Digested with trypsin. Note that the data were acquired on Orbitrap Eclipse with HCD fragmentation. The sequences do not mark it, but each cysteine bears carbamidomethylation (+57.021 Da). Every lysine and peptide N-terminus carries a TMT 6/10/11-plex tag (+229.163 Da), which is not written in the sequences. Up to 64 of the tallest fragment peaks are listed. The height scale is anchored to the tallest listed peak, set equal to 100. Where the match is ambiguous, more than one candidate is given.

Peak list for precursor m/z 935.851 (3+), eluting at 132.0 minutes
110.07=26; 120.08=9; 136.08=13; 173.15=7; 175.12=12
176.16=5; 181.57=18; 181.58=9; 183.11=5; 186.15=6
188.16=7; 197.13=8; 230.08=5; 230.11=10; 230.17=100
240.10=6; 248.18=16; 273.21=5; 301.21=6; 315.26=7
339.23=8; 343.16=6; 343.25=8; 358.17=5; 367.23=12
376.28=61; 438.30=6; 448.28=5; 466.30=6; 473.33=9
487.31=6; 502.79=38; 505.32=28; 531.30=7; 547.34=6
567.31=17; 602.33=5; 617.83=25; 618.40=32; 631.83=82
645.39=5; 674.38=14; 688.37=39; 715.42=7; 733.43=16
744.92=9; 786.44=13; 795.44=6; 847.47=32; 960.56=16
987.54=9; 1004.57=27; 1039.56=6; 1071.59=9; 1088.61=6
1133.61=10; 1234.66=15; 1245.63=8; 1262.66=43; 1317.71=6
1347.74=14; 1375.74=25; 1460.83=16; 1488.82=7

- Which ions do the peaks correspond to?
  230.17 [intact tag], 631.83 [b8²⁺], 376.28 [y1], 1262.66 [b8], 688.37 [b9²⁺], 502.79 [b6²⁺], 847.47 [y5], 618.40 [y3], 505.32 [y2], 1004.57 [b6], 1375.74 [b9], 567.31 [b7²⁺], 960.56 [y6], 1460.83 [a10], 733.43 [y4], 1234.66 [a8], 1347.74 [a9], 136.08 [Y immonium], 786.44 [b11-H2O²⁺], 230.11 [internal-TQ], 1133.61 [b7], 987.54 [b6-NH3], 744.92 [b10²⁺], 1071.59 [y7-NH3], 1245.63 [b8-NH3], 343.25 [b1], 715.42 [y4-H2O], 1488.82 [b10], 315.26 [a1], 1088.61 [y7], 343.16 [internal-LND], 487.31 [y2-H2O], 1317.71 [y9], 795.44 [b11²⁺], 230.08 [internal-ND], 358.17 [internal-TQQ], 645.39 [b3-NH3]

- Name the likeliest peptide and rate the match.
  LRYLNDEELITQQLNDLEK
Assignment confidence: confident
Lower-ranked matches: -

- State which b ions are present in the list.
  b1, b6, b7, b8, b9, b10 and b11.

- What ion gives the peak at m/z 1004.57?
  At m/z 1004.57: b6, corresponding to the first 6 residues (LRYLND), charge 1+.